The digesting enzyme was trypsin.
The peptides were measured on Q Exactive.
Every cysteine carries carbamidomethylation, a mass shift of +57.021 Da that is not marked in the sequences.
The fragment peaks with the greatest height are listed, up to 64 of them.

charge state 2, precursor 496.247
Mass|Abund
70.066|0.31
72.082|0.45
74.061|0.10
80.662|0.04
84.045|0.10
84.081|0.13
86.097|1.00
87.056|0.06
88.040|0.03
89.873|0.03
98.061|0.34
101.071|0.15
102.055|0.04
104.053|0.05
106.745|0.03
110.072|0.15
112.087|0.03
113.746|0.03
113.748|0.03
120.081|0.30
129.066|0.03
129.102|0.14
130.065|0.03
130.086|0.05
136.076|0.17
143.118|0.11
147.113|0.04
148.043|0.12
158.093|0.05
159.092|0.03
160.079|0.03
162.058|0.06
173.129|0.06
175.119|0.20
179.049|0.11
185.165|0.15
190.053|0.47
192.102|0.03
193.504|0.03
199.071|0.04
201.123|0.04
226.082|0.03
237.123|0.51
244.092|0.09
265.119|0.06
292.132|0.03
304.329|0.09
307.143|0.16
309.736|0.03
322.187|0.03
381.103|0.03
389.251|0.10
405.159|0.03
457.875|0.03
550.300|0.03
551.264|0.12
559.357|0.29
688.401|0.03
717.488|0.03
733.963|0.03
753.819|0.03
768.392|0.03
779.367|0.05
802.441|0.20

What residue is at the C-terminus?
Arginine [R].

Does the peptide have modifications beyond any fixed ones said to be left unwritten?
Yes. The peptide carries the following: acetylation on the N-terminus and oxidation on M1.

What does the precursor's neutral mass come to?
Take the m/z, subtract 1.00728, multiply what remains by 2, and you get 990.479 Da.

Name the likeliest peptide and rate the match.
(ac)-M(ox)NEGLTLR, probability 0.98

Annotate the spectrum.
74.061 = Imm-T, 84.045 = Imm-E-H2O, 86.097 = Imm-L/I, 87.056 = Imm-N, 102.055 = Imm-E, 104.053 = Imm-M, 112.087 = Imm-R-NH3, 158.093 = y_1-NH3+, 162.058 = a_1+, 175.119 = y_1+, 190.053 = b_1+, 389.251 = y_3+, 559.357 = y_5+, 688.401 = y_6+, 802.441 = y_7+

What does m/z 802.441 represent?
The peak at m/z 802.441 is the ion y_7+, which here means the last 7 residues (NEGLTLR), charge 1+.

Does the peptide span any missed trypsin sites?
None present.